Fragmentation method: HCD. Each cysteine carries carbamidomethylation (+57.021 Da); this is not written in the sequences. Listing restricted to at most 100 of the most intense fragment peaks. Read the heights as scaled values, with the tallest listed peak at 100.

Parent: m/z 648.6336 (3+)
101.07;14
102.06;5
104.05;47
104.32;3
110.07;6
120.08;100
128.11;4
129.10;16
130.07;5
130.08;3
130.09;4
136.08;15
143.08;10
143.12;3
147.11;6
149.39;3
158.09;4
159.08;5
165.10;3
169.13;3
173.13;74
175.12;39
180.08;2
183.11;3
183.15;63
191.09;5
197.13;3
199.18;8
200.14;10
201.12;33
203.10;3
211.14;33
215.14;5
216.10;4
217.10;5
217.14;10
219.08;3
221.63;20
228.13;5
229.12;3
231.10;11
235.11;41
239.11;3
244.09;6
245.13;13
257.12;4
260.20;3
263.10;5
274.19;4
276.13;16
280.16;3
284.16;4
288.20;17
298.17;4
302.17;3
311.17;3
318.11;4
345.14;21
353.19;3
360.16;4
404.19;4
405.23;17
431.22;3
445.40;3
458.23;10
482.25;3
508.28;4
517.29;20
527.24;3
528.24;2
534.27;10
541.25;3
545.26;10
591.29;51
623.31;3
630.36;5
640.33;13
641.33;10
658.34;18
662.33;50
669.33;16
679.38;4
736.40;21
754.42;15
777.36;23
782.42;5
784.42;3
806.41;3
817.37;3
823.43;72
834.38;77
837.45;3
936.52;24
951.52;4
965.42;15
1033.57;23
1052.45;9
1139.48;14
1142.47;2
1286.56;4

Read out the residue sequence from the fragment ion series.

The neutral mass calculated from the precursor m/z 648.6336 and charge 3+ is 1942.879 Da.

y ions: C-terminus first, starting mass water plus a proton (19.018):
y1 175.12: +156.10 = R
y2 274.19: +99.07 = V
y3 405.23: +131.04 = M
y4 534.27: +129.04 = E
y5 591.29: +57.02 = G
y6 662.33: +71.04 = A
y7 777.36: +115.03 = D
y8 834.38: +57.02 = G
y9 965.42: +131.04 = M
y10 1052.45: +87.03 = S
y11 1139.48: +87.03 = S
y12 1286.56: +147.08 = F
Remaining mass between the last y ion and MH+: 657.33 = residues left unassigned

From the N-terminus, the b series, with one proton (1.007) as its origin:
b2 201.12: +200.11 = a gap consistent with L/I + S, or T + V
b3 302.17: +101.05 = T
b4 431.22: +129.05 = E
b5 545.26: +114.04 = N
b6 658.34: +113.08 = L/I

Combined: [gap 200.11]TENLFSSMGDAGEMVR. These steps give only the mass of each gap. L is written for L/I.

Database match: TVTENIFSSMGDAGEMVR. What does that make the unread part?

TV weighs 200.116, for the gap of 200.11.
The peptide's calculated mass is 1942.876 Da.

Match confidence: secure
Explained peaks:
mz,ion
102.06,imm. E
104.05,imm. M
120.08,imm. F
158.09,y1-17
173.13,a2
175.12,y1
183.11,b2-18
191.09,int. SM-28
200.14,int. NI-28
201.12,b2
203.10,int. TE-28
216.10,int. EN-28
217.10,int. FS-18
219.08,int. SM
228.13,int. NI
231.10,int. TE
235.11,int. FS
244.09,int. EN
274.19,y2
284.16,b3-18
302.17,b3
318.11,int. GEM
345.14,int. TEN
405.23,y3
431.22,b4
458.23,int. TENI
527.24,b5-18
528.24,b5-17
534.27,y4
545.26,b5
591.29,y5
640.33,b6-18
658.34,b6
662.33,y6
777.36,y7
834.38,y8
965.42,y9
1052.45,y10
1139.48,y11
1286.56,y12